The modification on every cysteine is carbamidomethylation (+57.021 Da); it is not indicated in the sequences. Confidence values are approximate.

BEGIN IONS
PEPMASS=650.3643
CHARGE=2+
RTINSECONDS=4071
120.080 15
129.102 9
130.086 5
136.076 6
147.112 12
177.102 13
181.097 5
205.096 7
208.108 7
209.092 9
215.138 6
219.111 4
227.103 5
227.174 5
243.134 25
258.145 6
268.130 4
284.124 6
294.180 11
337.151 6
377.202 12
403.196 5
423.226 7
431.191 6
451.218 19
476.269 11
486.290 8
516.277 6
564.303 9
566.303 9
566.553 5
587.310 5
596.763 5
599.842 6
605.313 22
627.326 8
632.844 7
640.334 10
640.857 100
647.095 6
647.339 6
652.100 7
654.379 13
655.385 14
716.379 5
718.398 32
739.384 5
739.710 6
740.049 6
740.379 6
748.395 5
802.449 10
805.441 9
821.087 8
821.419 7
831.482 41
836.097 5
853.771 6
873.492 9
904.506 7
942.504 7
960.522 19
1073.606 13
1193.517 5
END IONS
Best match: QPLELLEVTEK via the M+1 peak [almost certain, 99%]
PTMs: none | Theoretical neutral mass: 1297.7129 Da | Explained intensity: 56% | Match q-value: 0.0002
Marked peaks:
129.10,y1-H2O
130.09,y1-NH3
147.11,y1
208.11,b2-H2O
209.09,b2-NH3
215.14,int. LE-CO
227.17,int. LL
243.13,int. LE
258.15,y2-H2O
377.20,y3
451.22,b4-NH3
476.27,y4
564.30,b5-NH3
605.31,y5
640.86,precursor-H2O(2+)
718.40,y6
805.44,b7-H2O
831.48,y7
904.51,b8-H2O
942.50,y8-H2O
960.52,y8
1073.61,y9

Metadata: Digestion of the proteins employed trypsin. Instrument: LTQ Orbitrap, HCD.